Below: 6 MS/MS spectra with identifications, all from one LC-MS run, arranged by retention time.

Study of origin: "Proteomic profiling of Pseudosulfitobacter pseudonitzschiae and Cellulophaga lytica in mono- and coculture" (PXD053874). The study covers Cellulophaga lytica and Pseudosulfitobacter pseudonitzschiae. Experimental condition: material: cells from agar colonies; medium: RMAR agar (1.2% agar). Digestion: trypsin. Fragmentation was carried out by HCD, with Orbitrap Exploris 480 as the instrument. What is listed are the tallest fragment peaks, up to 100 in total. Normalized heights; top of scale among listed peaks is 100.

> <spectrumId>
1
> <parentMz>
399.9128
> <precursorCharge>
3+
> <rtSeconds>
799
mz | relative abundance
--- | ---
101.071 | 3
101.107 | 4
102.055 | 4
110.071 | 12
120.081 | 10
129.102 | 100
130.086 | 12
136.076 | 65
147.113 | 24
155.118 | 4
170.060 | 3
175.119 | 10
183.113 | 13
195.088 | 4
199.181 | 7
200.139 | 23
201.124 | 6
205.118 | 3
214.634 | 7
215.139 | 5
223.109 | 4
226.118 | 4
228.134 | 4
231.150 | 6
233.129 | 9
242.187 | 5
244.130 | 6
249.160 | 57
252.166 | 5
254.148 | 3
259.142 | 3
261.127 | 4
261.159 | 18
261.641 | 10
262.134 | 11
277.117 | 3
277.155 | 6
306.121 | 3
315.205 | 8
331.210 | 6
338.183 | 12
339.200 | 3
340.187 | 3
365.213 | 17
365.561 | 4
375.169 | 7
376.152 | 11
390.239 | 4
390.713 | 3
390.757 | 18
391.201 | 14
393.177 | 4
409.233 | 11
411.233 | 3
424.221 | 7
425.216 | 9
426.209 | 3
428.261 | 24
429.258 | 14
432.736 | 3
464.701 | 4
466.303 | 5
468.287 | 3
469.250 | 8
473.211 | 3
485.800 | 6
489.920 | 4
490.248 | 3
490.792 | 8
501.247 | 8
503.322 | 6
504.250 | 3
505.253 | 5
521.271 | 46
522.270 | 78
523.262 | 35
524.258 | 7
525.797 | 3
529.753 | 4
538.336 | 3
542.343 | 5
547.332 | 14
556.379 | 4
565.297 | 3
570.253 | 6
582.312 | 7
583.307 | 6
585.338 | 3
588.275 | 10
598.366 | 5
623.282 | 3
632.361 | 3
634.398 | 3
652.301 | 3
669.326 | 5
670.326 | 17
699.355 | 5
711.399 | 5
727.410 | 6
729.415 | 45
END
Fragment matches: 101.11 = imm(K); 102.06 = imm(E); 129.10 = y1-H2O; 130.09 = y1-NH3; 147.11 = y1; 200.14 = a2; 228.13 = b2; 244.13 = y2-H2O; 252.17 = y4^2; 339.20 = b6-H2O^2; 365.21 = y6^2; 390.24 = y3; 429.26 = y7^2; 485.80 = y8^2; 503.32 = y4; 542.34 = y9^2; 632.36 = y5; 711.40 = y6-H2O; 729.42 = y6
Call: NLIKPELKDK
Probability: 0.99
Probable co-eluting peptide: LQGHPTTHEGLPGVR, charge 4, m/z 400.47; its peaks: 175.12 = y1; 331.21 = y3; 428.26 = y4; 598.37 = y6; 727.41 = y7

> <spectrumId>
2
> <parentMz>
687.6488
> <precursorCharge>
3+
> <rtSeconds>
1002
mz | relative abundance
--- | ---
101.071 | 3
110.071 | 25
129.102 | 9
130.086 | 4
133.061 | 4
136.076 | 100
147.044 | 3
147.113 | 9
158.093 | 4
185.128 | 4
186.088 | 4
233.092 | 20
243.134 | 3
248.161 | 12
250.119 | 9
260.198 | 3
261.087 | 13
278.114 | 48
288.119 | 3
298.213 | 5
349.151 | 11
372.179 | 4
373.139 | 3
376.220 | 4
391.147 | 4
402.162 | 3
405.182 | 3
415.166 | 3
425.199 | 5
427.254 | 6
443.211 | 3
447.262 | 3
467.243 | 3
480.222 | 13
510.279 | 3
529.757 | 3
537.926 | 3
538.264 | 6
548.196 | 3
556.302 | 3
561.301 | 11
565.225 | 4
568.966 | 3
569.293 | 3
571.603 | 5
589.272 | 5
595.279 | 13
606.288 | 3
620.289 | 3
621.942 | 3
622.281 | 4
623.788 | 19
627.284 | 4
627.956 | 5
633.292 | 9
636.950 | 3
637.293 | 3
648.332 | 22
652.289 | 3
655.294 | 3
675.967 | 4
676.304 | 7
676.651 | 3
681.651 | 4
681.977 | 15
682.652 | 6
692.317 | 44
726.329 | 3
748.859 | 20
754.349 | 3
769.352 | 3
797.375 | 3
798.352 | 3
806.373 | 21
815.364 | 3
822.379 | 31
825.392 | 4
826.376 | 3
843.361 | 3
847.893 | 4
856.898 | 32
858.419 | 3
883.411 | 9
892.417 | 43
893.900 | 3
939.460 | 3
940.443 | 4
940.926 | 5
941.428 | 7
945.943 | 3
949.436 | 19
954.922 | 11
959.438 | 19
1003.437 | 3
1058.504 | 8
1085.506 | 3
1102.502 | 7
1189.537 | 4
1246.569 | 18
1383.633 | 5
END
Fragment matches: 101.07 = imm(Q); 110.07 = imm(H); 129.10 = y1-H2O; 130.09 = y1-NH3; 136.08 = imm(Y); 147.11 = y1; 158.09 = internal NA-CO; 186.09 = internal NA; 248.16 = y2; 250.12 = a2; 261.09 = b2-NH3; 278.11 = b2; 288.12 = internal ATD; 349.15 = b3; 376.22 = y3; 402.16 = internal NATD; 425.20 = internal HGMV; 480.22 = y9^2; 529.76 = y10^2; 548.20 = b5-NH3; 561.30 = y6; 565.23 = b5; 571.60 = y16^3; 595.28 = y11^2; 620.29 = b11^2; 623.79 = y12^2; 633.29 = y18^3; 648.33 = y7; 681.65 = prec-H2O^3; 681.98 = prec-NH3^3; 692.32 = y13^2; 748.86 = y14^2; 797.38 = y15-H2O^2; 806.37 = y15^2; 815.36 = b7; 822.38 = y8; 843.36 = b16^2; 847.89 = y16-H2O^2; 856.90 = y16^2; 883.41 = y17-H2O^2; 892.42 = y17^2; 940.93 = y18-NH3^2; 941.43 = y9-H2O; 949.44 = y18^2; 959.44 = y9; 1003.44 = b9; 1058.50 = y10; 1102.50 = b10; 1189.54 = y11; 1246.57 = y12; 1383.63 = y13
Call: YNATDIHGMVHC[+71.0371]SGGAQTK
Probability: 0.90

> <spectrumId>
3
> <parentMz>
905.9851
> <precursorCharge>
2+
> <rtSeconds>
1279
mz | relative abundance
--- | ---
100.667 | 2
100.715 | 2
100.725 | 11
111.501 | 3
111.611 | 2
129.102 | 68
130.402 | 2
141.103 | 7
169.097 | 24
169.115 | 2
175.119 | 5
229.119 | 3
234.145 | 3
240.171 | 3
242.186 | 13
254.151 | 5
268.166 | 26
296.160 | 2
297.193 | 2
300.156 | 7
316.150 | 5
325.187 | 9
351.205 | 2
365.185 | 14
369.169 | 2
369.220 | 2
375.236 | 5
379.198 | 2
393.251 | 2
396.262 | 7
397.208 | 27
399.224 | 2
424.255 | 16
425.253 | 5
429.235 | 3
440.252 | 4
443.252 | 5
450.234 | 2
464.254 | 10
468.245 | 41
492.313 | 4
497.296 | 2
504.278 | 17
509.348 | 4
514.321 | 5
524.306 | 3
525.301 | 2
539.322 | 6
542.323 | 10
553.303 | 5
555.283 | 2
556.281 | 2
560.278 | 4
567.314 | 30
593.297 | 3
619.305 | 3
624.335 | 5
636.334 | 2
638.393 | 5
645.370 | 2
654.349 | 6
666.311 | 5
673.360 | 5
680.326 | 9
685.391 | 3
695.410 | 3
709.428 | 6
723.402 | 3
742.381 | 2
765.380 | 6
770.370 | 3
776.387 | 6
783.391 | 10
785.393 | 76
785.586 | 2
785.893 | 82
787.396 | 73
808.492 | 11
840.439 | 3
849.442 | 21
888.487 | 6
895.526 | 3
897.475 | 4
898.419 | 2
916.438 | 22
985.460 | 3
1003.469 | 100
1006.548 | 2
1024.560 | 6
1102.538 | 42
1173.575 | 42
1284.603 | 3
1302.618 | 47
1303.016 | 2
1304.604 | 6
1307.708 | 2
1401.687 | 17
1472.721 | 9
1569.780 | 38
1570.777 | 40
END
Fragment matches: 141.10 = internal PA-CO; 169.10 = internal PA; 175.12 = y1; 229.12 = internal VE; 242.19 = b2; 268.17 = internal PAV; 297.19 = internal KPA; 300.16 = internal AVE; 316.15 = internal VSE; 375.24 = y3; 393.25 = b4-NH3; 396.26 = internal KPAV; 397.21 = internal PAVE; 399.22 = internal VEAV; 468.25 = internal PAVEA; 492.31 = b5-NH3; 504.28 = y4; 509.35 = b5; 567.31 = internal PAVEAV; 619.31 = y5; 638.39 = b6; 654.35 = b13^2; 709.43 = b7; 770.37 = y7-NH3; 776.39 = y15-H2O^2; 785.39 = y15^2; 785.89 = y15^2 M+1; 787.40 = y7; 808.49 = b8; 840.44 = y16-H2O^2; 849.44 = y16^2; 895.53 = b9; 897.48 = prec-NH3^2; 898.42 = y8-H2O; 916.44 = y8; 985.46 = y9-H2O; 1003.47 = y9; 1024.56 = b10; 1102.54 = y10; 1173.58 = y11; 1284.60 = y12-H2O; 1302.62 = y12; 1401.69 = y13; 1472.72 = y14; 1569.78 = y15; 1570.78 = y15 M+1
Call: IKPAVEAVSEPADESLR
Probability: 0.99

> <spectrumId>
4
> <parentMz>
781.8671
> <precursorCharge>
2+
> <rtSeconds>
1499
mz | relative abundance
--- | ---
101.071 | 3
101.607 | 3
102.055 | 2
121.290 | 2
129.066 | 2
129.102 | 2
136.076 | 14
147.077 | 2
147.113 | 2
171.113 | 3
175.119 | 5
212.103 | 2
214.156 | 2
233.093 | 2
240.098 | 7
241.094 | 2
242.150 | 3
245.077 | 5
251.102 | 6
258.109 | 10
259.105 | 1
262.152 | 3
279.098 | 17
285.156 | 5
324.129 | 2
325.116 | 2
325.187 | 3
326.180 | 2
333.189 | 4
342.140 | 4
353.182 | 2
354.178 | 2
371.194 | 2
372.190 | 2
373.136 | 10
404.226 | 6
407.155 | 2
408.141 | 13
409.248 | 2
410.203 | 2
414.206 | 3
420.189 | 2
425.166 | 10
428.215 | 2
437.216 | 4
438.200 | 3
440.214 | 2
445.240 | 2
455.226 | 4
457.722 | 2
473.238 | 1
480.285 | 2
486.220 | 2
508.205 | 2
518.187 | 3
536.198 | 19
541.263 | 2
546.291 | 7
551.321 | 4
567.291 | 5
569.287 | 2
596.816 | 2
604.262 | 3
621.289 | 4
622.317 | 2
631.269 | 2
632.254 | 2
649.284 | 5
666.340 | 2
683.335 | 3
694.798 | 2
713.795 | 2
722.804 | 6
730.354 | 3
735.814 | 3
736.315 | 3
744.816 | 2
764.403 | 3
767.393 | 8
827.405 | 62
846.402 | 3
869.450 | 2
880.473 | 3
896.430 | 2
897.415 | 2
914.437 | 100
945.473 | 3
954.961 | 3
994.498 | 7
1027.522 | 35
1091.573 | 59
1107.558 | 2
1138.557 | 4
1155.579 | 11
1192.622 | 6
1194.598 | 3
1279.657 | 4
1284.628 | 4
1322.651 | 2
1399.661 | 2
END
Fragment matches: 101.07 = imm(Q); 102.06 = imm(E); 136.08 = imm(Y); 175.12 = y1; 214.16 = internal QI-CO; 240.10 = internal EQ-H2O; 242.15 = internal QI; 245.08 = internal DE; 251.10 = a2; 258.11 = internal EQ; 262.15 = y2; 279.10 = b2; 333.19 = y3; 353.18 = internal EQI-H2O; 371.19 = internal EQI; 373.14 = internal DEQ; 404.23 = y4; 408.14 = b3; 414.21 = y7^2; 457.72 = y8^2; 486.22 = internal DEQI; 508.21 = a4; 518.19 = b4-H2O; 536.20 = b4; 567.29 = y5; 569.29 = y10-H2O^2; 621.29 = a5; 631.27 = b5-H2O; 632.25 = b5-NH3; 649.28 = b5; 730.35 = y6; 736.32 = b6; 827.41 = y7; 896.43 = y8-H2O; 897.42 = y8-NH3; 914.44 = y8; 1027.52 = y9; 1138.56 = y10-NH3; 1155.58 = y10; 1284.63 = y11; 1399.66 = y12
Call: YDEQISPYYAASR
Probability: 0.90
Probable co-eluting peptide: IGNSTPNITDAAYVK, charge 2, m/z 782.41; its peaks: 147.11 = y1; 171.11 = b2; 285.16 = b3; 372.19 = b4; 409.25 = y3; 473.24 = b5; 480.29 = y4; 551.32 = y5; 767.39 = y7; 880.47 = y8; 1091.57 = y10; 1192.62 = y11; 1279.66 = y12

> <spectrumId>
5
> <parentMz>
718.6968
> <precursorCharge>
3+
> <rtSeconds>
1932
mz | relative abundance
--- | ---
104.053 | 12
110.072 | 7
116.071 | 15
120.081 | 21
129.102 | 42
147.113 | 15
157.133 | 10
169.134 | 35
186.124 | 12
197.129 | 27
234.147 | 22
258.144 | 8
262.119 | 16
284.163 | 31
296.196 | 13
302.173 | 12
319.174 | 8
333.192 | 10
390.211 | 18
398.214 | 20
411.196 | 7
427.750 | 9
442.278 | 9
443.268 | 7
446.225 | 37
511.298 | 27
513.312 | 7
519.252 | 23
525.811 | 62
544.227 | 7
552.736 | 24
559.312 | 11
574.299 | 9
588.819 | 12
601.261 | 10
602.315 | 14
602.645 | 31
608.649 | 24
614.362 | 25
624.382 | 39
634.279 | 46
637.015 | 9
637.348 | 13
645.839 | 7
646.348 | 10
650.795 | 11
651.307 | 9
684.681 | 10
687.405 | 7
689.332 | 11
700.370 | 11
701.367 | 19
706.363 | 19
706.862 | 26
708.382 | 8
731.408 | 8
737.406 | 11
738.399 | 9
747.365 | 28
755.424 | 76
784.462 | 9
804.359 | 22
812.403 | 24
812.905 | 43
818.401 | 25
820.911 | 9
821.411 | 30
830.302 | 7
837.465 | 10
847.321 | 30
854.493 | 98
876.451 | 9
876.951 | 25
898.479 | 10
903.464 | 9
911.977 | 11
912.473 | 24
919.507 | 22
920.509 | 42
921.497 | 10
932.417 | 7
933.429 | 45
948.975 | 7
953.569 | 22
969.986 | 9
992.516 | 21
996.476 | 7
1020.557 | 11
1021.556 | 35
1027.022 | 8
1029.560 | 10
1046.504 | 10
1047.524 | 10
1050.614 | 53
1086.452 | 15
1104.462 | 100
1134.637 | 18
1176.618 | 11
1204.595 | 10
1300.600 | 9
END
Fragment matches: 104.05 = imm(M); 110.07 = imm(H); 129.10 = y1-H2O; 147.11 = y1; 258.14 = b3; 296.20 = internal PVV; 398.21 = y3; 427.75 = y7^2; 443.27 = b5; 511.30 = y4; 525.81 = y9^2; 544.23 = b11-NH3^2; 552.74 = b11^2; 574.30 = b6; 601.26 = b12^2; 624.38 = y5; 650.80 = b13^2; 689.33 = b7; 738.40 = y6-NH3; 755.42 = y6; 804.36 = b8; 837.47 = y7-NH3; 854.49 = y7; 932.42 = b9; 948.98 = y17^2; 953.57 = y8; 1050.61 = y9; 1086.45 = b11-H2O; 1104.46 = b11; 1300.60 = b13
Call: SGIGKMDDQGDPVVMLLNHK
Probability: 0.99

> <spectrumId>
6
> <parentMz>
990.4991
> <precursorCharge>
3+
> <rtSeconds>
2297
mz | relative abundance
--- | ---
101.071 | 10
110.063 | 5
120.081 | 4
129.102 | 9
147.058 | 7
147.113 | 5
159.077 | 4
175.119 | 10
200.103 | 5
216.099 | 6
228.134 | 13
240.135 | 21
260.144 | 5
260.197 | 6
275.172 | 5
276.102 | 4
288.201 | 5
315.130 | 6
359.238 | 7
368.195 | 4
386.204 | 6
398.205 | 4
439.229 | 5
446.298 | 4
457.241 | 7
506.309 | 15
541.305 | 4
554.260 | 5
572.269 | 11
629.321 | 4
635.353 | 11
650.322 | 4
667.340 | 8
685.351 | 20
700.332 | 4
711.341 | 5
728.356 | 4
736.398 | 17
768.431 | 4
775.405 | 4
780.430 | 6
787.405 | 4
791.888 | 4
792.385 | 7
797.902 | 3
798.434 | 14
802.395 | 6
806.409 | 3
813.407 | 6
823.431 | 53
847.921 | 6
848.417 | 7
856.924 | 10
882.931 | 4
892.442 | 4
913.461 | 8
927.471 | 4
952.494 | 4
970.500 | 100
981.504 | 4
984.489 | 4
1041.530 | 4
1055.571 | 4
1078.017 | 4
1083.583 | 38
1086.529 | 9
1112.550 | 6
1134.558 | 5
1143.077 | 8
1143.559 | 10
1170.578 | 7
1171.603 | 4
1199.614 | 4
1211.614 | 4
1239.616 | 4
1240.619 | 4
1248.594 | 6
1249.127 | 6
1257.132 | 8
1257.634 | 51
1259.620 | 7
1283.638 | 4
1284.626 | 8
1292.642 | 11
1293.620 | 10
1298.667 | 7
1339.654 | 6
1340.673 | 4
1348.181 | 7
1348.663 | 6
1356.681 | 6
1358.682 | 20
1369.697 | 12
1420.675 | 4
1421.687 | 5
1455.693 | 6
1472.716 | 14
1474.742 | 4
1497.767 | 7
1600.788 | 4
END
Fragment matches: 101.07 = imm(Q); 120.08 = imm(F); 159.08 = b2; 175.12 = y1; 200.10 = internal QA; 216.10 = internal NT; 228.13 = internal VQ; 240.14 = b3-H2O; 276.10 = internal TC[+71.0371]; 288.20 = y2; 315.13 = internal QAD; 359.24 = y3; 368.20 = b4-H2O; 386.20 = b4; 439.23 = b5-H2O; 457.24 = b5; 506.31 = y4; 554.26 = b6-H2O; 572.27 = b6; 629.32 = y10^2; 635.35 = y5; 667.34 = b7-H2O; 685.35 = b7; 728.36 = y12-NH3^2; 736.40 = y6; 780.43 = b8-H2O; 791.89 = y13-H2O^2; 792.39 = y13-NH3^2; 797.90 = b15-NH3^2; 798.43 = b8; 806.41 = b15^2; 823.43 = y7; 847.92 = b16-H2O^2; 848.42 = b16-NH3^2; 856.92 = b16^2; 952.49 = y8-H2O; 970.50 = y8; 984.49 = prec-H2O^3; 1055.57 = b10; 1078.02 = y18-NH3^2; 1083.58 = y9; 1086.53 = y18^2; 1134.56 = y19-NH3^2; 1143.08 = y19^2; 1199.61 = y20^2; 1239.62 = y10-H2O; 1240.62 = y10-NH3; 1248.59 = y21-NH3^2; 1257.13 = y21^2; 1257.63 = y10; 1283.64 = y22-H2O^2; 1292.64 = y22^2; 1298.67 = b12; 1340.67 = y11-H2O; 1348.18 = y23-NH3^2; 1356.68 = y23^2; 1358.68 = y11; 1369.70 = b13; 1455.69 = y12-NH3; 1472.72 = y12; 1497.77 = b14; 1600.79 = y13
Call: GTVQADILKEDQAQNTC[+71.0371]IFSTEFALR
Probability: 0.90